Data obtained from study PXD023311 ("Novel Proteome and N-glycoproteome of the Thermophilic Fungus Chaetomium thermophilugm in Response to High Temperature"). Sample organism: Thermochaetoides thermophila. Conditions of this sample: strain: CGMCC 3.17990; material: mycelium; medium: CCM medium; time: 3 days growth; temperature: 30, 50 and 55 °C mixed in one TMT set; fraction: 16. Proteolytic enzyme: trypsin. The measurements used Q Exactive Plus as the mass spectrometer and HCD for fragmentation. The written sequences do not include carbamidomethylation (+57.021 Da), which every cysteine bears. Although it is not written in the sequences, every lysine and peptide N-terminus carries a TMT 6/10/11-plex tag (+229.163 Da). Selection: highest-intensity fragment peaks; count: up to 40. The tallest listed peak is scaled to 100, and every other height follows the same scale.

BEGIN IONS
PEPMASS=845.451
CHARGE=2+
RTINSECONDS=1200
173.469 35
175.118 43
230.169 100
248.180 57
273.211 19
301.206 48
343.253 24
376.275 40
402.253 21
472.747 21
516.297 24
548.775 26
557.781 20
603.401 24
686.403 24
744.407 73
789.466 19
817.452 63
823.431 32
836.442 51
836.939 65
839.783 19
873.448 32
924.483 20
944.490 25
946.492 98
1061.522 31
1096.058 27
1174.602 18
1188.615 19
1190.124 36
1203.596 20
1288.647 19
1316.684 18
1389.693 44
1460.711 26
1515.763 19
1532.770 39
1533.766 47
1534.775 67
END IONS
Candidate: ATNLDEATSALAQR (confidence 99%)
Elemental formula: C67[13C]4H121N20[15N]O26 | Share of listed intensity explained: 56% | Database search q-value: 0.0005 | From protein: Phosphatase-like protein (CTHT_0068930, G0SH70) | Measured neutral mass: 1688.887 Da | Stretches of unproven order: T8-A10, A12-Q13
Peak annotations:
175.118 y1
230.169 cleaved tag
273.211 a1
301.206 b1
402.253 b2
516.297 b3
744.407 b5
817.452 y8
836.442 prec-H2O^2+
836.939 prec-NH3^2+
873.448 b6
944.490 b7
946.492 y9
1061.522 y10
1174.602 y11
1203.596 b10
1288.647 y12
1316.684 b11
1389.693 y13